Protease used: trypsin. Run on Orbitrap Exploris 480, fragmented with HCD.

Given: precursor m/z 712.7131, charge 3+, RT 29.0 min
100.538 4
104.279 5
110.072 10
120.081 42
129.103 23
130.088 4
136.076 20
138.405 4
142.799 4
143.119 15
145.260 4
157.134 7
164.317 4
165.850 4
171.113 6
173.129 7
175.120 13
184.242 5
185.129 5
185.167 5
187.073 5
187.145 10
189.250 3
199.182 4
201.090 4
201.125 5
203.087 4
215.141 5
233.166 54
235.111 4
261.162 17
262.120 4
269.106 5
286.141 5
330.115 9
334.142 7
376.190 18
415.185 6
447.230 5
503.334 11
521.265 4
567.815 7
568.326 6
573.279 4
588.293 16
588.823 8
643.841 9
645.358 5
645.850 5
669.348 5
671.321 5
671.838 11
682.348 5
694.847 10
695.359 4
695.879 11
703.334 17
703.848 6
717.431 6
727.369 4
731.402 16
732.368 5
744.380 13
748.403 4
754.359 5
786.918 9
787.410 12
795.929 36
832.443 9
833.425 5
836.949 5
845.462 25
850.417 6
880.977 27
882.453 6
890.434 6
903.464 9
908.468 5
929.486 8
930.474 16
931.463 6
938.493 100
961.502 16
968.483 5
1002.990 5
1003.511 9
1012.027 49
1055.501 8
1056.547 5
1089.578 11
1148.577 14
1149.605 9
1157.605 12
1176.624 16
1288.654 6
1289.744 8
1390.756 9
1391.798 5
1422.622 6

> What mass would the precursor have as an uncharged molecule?
First m/z − 1.00728, then × 3: 2135.117 Da.

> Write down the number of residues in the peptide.
A total of 19 residues.

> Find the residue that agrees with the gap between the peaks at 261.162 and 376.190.
A difference of 115.028 is observed; it matches aspartate (D), residue mass 115.027.

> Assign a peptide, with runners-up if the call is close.
IFDAVEATLSKEDVDTVKR
Certainty: 0.99

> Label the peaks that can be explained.
120.081 [F immonium]; 143.119 [AV-CO internal]; 171.113 [AV internal]; 173.129 [LS-CO internal]; 175.120 [y1]; 187.073 [DA internal]; 187.145 [TL-CO internal]; 201.090 [EA internal]; 201.125 [LS internal]; 215.141 [TL internal]; 233.166 [a2]; 261.162 [b2]; 286.141 [DAV internal]; 334.142 [FDA internal]; 376.190 [b3]; 415.185 [DAVE internal]; 447.230 [b4]; 503.334 [y4]; 588.823 [y10 2+]; 643.841 [b12-H2O 2+]; 645.358 [y11 2+]; 695.879 [y12 2+]; 717.431 [y6]; 731.402 [y13 2+]; 786.918 [y14-H2O 2+]; 787.410 [y14-NH3 2+]; 795.929 [y14 2+]; 836.949 [y15-NH3 2+]; 845.462 [y15 2+]; 880.977 [y16 2+]; 908.468 [b17-H2O 2+]; 929.486 [y17-H2O 2+]; 938.493 [y17 2+]; 961.502 [y8]; 1003.511 [y18-NH3 2+]; 1012.027 [y18 2+]; 1176.624 [y10]; 1390.756 [y12]